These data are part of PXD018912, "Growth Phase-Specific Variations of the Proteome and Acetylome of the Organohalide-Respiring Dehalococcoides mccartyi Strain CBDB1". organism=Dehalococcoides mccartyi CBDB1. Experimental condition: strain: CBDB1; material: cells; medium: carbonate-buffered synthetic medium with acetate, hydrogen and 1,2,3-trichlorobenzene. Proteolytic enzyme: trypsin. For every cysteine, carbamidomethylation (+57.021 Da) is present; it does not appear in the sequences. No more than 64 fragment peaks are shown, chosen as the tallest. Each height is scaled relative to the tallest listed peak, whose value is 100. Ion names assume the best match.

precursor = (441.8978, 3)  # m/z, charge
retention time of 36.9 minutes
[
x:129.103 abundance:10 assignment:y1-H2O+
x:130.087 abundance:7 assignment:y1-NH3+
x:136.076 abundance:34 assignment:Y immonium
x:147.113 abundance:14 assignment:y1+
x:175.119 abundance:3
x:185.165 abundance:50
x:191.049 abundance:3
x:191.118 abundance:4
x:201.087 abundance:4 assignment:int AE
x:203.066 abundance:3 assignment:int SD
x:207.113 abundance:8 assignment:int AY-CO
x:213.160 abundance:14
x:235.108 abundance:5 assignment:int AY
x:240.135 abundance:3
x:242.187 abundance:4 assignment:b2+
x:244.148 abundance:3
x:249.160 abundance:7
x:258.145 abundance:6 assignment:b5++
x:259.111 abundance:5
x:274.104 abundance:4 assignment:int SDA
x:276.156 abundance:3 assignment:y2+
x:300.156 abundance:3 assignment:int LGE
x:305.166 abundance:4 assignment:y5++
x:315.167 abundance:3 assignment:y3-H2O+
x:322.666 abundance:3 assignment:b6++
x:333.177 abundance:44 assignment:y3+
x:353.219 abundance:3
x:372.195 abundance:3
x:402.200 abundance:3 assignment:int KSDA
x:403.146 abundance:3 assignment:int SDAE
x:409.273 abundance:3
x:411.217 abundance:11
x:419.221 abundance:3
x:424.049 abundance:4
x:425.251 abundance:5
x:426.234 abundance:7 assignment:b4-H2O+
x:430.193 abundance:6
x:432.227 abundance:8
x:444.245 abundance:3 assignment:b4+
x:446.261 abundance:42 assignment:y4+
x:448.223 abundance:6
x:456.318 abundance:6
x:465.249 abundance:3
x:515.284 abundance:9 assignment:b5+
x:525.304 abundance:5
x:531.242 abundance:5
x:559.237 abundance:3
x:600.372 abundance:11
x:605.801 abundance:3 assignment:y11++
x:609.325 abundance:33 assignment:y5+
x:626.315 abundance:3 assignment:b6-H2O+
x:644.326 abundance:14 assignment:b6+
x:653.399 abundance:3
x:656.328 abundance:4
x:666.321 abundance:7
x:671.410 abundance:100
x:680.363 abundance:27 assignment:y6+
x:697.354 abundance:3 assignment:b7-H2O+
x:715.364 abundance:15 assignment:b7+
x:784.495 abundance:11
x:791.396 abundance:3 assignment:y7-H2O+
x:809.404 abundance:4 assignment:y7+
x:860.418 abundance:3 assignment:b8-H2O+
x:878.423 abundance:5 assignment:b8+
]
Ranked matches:
- LKSDAEAYLGEK (firm, 99%)
Modifications: none
Formula: C58H94N14O21
Monoisotopic mass: 1322.6718 Da
Mass error: -0.2 ppm
Matched intensity: 53%
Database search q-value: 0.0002
From protein: Chaperone protein DnaK (dnaK, Q3ZYV1)
Protein's organism: Dehalococcoides mccartyi
Order not shown by the fragments: S3-D4
Another precursor seems to contribute: VIAGSPLVK/2 at m/z 442.28, with 213.16 b2+; 456.32 y4+; 525.30 b6+; 600.37 y6+; 671.41 y7+; 784.50 y8+